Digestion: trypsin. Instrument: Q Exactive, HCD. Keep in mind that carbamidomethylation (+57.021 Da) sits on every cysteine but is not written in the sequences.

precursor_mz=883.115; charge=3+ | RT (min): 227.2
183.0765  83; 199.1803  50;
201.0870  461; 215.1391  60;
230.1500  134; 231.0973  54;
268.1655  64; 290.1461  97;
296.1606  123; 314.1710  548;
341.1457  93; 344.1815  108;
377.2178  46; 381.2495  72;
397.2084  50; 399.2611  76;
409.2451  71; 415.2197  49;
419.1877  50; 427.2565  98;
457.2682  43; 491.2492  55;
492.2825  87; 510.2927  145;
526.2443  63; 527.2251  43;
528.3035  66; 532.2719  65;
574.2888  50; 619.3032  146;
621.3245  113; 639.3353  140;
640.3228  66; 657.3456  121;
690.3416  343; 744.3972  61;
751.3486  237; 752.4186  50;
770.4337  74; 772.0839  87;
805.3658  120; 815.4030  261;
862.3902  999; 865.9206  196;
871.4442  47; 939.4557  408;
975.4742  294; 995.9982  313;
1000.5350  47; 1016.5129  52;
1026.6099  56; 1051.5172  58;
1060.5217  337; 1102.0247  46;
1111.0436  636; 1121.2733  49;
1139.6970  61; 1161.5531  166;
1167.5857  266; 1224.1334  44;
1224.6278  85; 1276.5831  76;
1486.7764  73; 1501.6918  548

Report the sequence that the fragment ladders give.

For the precursor at m/z 883.115 in charge state 3+, the neutral mass is 2646.323 Da.

Series: y; read from: C-terminus; start: water plus a proton (19.018):
y2 290.1461: +271.1283 = tentatively D + R, order unknown
y3 419.1877: +129.0416 = E
y4 532.2719: +113.0842 = L/I
y5 619.3032: +87.0313 = S
y6 690.3416: +71.0384 = A
y7 805.3658: +115.0242 = D
y8 862.3902: +57.0244 = G
y9 975.4742: +113.0840 = L/I
y10 1161.5531: +186.0789 = W
y11 1276.5831: +115.0300 = D
y13 1501.6918: +225.1087 = tentatively P + Q, order unknown
Taking the last y ion from MH+ leaves 1145.64 = an unread stretch

b fragments, read from the N-terminus, starting with one proton (1.007):
b2 201.0870: +200.0797 = tentatively A + E, order unknown
b3 314.1710: +113.0840 = L/I
b4 427.2565: +113.0855 = L/I
b5 528.3035: +101.0470 = T
b6 657.3456: +129.0421 = E
b7 770.4337: +113.0881 = L/I
b? 1486.7764: +716.3427 = an unread stretch

b 770.4337 plus y 1501.6918 differs from the neutral mass plus two protons by 376.21 = an unread stretch

The steps fix [200.0797]LLTEL[376.21][225.1087]DWLGDASLE[271.1283], where a mass stands for residues that they leave open. I and L are not distinguished.

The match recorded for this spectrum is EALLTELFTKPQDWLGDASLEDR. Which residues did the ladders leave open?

EA accounts for the 200.0797 gap (calc. 200.080).
FTK accounts for the 376.21 gap (calc. 376.211).
PQ accounts for the 225.1087 gap (calc. 225.111).
DR accounts for the 271.1283 gap (calc. 271.128).
The peptide's calculated mass is 2646.318 Da.

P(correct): 99%
Fragment ions: b2-H2O at 183.08; b2 at 201.09; int(LT) at 215.14; int(TK) at 230.15; int(TE) at 231.10; y2 at 290.15; b3-H2O at 296.16; b3 at 314.17; int(PQD) at 341.15; int(LTE) at 344.18; int(FTK) at 377.22; a4 at 399.26; b4-H2O at 409.25; y3 at 419.19; b4 at 427.26; int(LLTE) at 457.27; int(TELF) at 491.25; b5-H2O at 510.29; int(PQDW) at 527.23; b5 at 528.30; y4 at 532.27; y5 at 619.30; b6-H2O at 639.34; b6 at 657.35; y6 at 690.34; y13^2 at 751.35; b7-H2O at 752.42; b7 at 770.43; y7 at 805.37; y14^2 at 815.40; y8 at 862.39; y15^2 at 865.92; y16^2 at 939.46; y9 at 975.47; y17^2 at 996.00; b9-H2O at 1000.54; y18-H2O^2 at 1051.52; y18^2 at 1060.52; y19^2 at 1111.04; y10 at 1161.55; y20^2 at 1167.59; y21^2 at 1224.13; y21^2+i at 1224.63; y11 at 1276.58; b13 at 1486.78; y13 at 1501.69